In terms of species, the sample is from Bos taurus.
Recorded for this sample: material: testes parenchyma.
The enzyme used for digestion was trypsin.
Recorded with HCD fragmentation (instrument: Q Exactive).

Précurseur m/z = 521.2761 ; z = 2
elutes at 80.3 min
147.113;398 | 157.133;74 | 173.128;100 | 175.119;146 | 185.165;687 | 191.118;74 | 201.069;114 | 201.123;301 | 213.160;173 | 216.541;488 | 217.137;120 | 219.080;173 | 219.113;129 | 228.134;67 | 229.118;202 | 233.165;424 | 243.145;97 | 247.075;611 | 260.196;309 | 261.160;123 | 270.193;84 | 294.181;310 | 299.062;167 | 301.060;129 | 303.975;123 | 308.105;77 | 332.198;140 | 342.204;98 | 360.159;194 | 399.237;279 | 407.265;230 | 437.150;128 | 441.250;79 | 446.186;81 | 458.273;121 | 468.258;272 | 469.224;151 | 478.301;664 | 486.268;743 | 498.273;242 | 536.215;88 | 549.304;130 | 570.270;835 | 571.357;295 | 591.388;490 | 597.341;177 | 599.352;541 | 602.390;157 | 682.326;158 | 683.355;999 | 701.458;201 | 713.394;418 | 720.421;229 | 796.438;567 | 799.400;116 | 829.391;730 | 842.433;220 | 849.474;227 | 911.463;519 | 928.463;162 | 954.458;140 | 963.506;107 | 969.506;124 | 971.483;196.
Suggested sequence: LVFC[Carbamidomethyl]EVFK
ID confidence: confident
Mods: carbamidomethylation on C4
Precursor error: +1.1 ppm
Explained intensity: 15%
Peak assignments:
| m/z | ion |
|---|---|
| 147.113 | y1 |
| 185.165 | a2 |
| 213.160 | b2 |
| 294.181 | y2 |
| 682.326 | y5 |
| 829.391 | y6 |
| 928.463 | y7 |
Probably co-isolated: RIESLNEEIAFLK [z=3] - y2 260.196, b2 270.193, b3 399.237, y3 407.265, y4 478.301, b4 486.268, y5 591.388, b5 599.352, b6 713.394, b7 842.433, y7 849.474, b8 971.483